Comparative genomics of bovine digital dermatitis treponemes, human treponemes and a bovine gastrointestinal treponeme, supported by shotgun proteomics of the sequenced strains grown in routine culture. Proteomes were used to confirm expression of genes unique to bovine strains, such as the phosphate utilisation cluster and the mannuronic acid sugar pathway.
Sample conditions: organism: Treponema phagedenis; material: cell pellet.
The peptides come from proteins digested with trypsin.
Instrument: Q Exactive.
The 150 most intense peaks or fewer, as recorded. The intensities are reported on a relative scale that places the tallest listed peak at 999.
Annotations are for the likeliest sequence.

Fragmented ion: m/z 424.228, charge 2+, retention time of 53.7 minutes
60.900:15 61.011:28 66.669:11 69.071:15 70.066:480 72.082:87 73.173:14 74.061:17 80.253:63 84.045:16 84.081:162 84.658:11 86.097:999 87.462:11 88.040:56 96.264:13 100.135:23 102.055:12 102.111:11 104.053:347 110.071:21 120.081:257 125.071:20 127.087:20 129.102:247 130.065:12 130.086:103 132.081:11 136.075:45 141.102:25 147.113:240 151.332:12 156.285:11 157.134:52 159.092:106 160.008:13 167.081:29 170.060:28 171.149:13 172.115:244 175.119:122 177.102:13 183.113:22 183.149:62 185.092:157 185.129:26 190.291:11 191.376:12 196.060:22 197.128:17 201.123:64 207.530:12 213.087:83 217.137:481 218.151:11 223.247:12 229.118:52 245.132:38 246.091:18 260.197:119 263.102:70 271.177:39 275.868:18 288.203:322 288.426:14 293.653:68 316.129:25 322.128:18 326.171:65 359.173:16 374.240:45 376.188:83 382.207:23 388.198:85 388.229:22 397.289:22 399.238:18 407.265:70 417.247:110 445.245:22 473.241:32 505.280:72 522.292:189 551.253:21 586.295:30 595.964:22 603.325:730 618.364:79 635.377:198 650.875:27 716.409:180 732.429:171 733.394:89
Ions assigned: 147.113 y1 +K | 260.197 y2 +I | 407.265 y3 +F | 522.292 y4 +D | 635.377 y5 +I | 732.429 y6 +P | 213.087 b2 +DP | 326.171 b3 +I | 129.102 y1-H2O | 130.086 y1-NH3 | 88.040 a1 | 185.092 a2 | 376.188 internal-IDF | 473.241 internal-PIDF | 70.066 immonium P | 84.081 immonium K-NH3 | 86.097 immonium L/I | 120.081 immonium F
Plausible peptides: {"DPIDFIK": 0.90}
Chemical formula: C40H62N8O12; Matched intensity: 45%; Bonds covered: 6 of 6; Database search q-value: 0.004; Protein: Chaperone protein HtpG (htpG, A0AAE6M825); Location: 624-630